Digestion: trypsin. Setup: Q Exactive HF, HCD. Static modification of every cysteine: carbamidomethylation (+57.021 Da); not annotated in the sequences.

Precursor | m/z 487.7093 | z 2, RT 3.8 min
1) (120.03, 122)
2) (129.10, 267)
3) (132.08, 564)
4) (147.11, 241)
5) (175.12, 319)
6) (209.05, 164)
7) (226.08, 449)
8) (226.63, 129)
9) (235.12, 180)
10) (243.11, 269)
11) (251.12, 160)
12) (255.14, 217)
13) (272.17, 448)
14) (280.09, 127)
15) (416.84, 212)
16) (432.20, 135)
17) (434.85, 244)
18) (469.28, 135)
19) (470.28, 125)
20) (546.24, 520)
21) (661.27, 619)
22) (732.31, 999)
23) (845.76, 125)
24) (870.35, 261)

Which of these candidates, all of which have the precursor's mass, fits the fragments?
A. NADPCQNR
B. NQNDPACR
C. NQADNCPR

C - NQADNCPR.

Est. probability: 0.99
Matched peaks: y1 175.12, b2-NH3 226.08, b2 243.11, y2-NH3 255.14, y2 272.17, y3 432.20, y4 546.24, y5 661.27, y6 732.31